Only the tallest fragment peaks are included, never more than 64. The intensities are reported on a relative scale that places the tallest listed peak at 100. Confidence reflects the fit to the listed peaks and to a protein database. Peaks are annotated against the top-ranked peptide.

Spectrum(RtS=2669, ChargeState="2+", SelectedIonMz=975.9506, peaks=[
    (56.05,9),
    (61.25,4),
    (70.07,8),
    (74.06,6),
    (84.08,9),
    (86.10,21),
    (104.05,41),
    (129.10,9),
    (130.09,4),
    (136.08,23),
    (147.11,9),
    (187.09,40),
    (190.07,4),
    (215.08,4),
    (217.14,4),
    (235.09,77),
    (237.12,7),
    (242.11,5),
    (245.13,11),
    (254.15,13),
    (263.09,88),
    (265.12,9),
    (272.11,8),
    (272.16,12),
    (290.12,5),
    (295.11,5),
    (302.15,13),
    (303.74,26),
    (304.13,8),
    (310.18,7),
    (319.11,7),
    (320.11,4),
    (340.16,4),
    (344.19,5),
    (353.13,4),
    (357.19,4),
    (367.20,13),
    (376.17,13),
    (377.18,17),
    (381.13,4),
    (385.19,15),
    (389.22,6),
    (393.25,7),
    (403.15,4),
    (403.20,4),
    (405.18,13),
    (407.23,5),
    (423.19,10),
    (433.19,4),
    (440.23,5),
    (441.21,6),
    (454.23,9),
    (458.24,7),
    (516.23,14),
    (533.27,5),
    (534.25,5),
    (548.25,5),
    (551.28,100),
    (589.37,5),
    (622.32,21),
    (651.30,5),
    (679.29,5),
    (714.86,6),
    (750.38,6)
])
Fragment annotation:
ion	m/z
immonium P	70.07
immonium T	74.06
immonium K-17	84.08
immonium L/I	86.10
immonium M	104.05
y1-18	129.10
y1-17	130.09
immonium Y	136.08
y1	147.11
int(ML-28)	217.14
a2	235.09
int(TY-28)	237.12
int(PSG)	242.11
int(ML)	245.13
int(LGT-18)	254.15
b2	263.09
int(TY)	265.12
int(LGT)	272.16
int(MLG)	302.15
y2	310.18
y3	367.20
b3	376.17
int(MLGT)	403.20
int(PSGY)	405.18
b4	433.19
y4	454.23
b5-18	516.23
y5-18	533.27
y5-17	534.25
y5	551.28
y6	622.32
b6-18	679.29
y8	750.38
Rank 1: MMLGTYTSGTGTGAAPSGYK
Chance of being right: 99%
Runners-up: none
Chemical formula: C83H131N21O29S2
Monoisotopic mass: 1949.8863 Da
Precursor mass error: +0.2 ppm
Matched intensity: 70%
Backbone bonds with an ion: 10 of 19
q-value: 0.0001
Neutral mass: 1949.887 Da
Order taken from the database: T5-T12, G13-A14

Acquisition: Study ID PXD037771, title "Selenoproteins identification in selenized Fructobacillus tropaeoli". Source organism: Fructobacillus tropaeoli. Sample details: strain: CRL 2034; material: cell-free extract; medium: MRSf; time: 24 h growth; extract: size-exclusion chromatography selenium peak fraction, trypsin digest. Digestion enzyme: trypsin. Instrument: Q Exactive HF, HCD.